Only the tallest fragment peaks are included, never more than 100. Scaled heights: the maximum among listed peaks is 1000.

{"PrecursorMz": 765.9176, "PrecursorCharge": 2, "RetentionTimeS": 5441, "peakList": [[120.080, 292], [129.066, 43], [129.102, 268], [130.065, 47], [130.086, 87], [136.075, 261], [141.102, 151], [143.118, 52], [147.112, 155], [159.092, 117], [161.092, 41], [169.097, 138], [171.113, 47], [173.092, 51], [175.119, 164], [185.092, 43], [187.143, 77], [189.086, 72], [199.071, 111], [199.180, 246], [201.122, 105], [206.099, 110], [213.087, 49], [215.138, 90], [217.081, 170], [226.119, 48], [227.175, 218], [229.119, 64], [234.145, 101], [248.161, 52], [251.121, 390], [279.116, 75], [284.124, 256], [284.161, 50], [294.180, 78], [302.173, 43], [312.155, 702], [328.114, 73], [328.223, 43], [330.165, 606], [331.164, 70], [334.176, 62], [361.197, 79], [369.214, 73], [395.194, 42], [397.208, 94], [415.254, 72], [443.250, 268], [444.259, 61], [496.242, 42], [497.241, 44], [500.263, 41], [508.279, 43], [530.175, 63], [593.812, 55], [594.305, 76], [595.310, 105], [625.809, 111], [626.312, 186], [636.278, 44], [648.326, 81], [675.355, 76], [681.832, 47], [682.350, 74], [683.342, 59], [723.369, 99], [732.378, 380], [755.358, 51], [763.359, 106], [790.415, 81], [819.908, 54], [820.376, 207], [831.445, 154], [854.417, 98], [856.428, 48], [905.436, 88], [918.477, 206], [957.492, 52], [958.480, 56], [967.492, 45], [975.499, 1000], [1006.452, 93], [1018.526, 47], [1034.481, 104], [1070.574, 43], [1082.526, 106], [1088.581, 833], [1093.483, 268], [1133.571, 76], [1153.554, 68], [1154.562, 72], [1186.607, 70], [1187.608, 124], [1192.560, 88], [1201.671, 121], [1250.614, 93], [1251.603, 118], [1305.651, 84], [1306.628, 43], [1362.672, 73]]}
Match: DTLILGSVGSNIWR
Confidence: almost certain, 99%
Modified residues: none | Molecular formula: C68H111N19O21 | Mass error: +0.3 ppm | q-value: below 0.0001 | Neutral mass: 1529.821 Da | Order not shown by the fragments: D1-T2, S10-I12
Assignments: 175.119 -> y1; 361.197 -> y2; 675.355 -> y5; 732.378 -> y6; 831.445 -> y7; 918.477 -> y8; 975.499 -> y9; 1088.581 -> y10; 1201.671 -> y11; 217.081 -> b2; 330.165 -> b3; 443.250 -> b4; 957.492 -> y9-H2O; 958.480 -> y9-NH3; 1070.574 -> y10-H2O; 199.071 -> b2-H2O; 312.155 -> b3-H2O; 189.086 -> a2; 302.173 -> a3; 415.254 -> a4; 143.118 -> LG-CO internal; 171.113 -> LG internal; 187.143 -> TL-CO internal; 199.180 -> LI-CO internal; 215.138 -> TL internal; 227.175 -> LI internal; 328.223 -> TLI internal; 159.092 -> imm. W
Apparently also in the isolation window: MFPADLMQSLM(+15.99)TK/2 at m/z 764.86, with 147.112 -> y1; 248.161 -> y2; 279.116 -> b2; 395.194 -> y3; 508.279 -> y4; 595.310 -> y5; 723.369 -> y6; 967.492 -> y8; 1082.526 -> y9; 1153.554 -> y10; 1250.614 -> y11

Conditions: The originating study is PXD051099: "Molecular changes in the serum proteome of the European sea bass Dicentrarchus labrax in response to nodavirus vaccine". The sample originates from Dicentrarchus labrax. Sample conditions: material: blood serum. For digestion, trypsin was used. Analysis was carried out on Orbitrap Exploris 480.